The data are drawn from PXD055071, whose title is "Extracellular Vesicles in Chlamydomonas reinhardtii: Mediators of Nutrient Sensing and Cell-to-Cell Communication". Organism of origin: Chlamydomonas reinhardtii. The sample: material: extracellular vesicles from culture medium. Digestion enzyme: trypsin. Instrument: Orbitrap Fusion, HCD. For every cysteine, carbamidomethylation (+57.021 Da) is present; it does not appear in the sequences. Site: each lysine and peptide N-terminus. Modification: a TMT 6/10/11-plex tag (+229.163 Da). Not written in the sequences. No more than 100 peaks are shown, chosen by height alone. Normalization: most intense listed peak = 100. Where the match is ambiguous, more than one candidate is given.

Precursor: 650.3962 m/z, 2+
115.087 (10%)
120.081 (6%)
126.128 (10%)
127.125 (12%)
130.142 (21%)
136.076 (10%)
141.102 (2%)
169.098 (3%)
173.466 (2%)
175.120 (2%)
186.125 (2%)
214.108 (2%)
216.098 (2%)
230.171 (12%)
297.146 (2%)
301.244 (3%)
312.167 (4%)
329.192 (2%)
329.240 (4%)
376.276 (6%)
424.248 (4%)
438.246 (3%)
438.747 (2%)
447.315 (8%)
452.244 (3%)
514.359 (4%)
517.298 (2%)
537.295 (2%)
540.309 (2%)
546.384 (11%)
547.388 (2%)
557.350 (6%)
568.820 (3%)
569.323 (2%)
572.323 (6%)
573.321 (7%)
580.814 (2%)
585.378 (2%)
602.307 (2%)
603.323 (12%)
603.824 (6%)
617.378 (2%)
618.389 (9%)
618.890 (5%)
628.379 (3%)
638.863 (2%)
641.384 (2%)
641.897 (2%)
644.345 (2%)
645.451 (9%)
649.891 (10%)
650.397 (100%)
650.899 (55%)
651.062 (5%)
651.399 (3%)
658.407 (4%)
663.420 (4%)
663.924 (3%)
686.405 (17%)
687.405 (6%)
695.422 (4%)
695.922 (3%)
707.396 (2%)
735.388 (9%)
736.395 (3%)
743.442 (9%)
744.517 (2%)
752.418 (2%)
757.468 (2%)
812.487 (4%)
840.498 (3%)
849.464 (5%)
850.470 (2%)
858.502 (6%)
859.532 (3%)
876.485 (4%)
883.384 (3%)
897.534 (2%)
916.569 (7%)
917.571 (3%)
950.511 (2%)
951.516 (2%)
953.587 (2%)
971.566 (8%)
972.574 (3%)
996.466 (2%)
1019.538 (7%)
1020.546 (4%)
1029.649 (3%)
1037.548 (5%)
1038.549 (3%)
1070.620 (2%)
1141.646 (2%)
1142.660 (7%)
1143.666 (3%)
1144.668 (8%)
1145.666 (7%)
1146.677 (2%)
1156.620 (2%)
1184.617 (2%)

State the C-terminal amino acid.
Arginine, R.

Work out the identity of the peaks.
126.128 is reporter ion | 127.125 is reporter ion | 130.142 is reporter ion | 175.120 is y1+ | 230.171 is tag ion | 301.244 is a1+ | 312.167 is y3-NH3+ | 329.192 is y3+ | 329.240 is b1+ | 557.350 is b3+ | 641.384 is precursor-H2O++ | 650.397 is precursor++ | 650.899 is precursor++ isotope | 651.399 is precursor++ 2nd isotope | 658.407 is b4+ | 743.442 is y7+ | 757.468 is b5+ | 840.498 is b6-H2O+ | 858.502 is b6+ | 953.587 is b7-H2O+ | 971.566 is y9+ | 972.574 is y9+ isotope

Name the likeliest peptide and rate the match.
VIDTVTLPGR
Estimated confidence: 99%
Other candidates: none in contention

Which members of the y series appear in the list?
y1, y3, y7 and y9.

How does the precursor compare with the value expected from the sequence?
A theoretical m/z of 650.3953 puts the error at +1.3 ppm.

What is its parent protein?
Peptidase S8/S53 domain-containing protein (CHLRE_02g076950v5, A0A2K3E088), residues 1096 to 1105.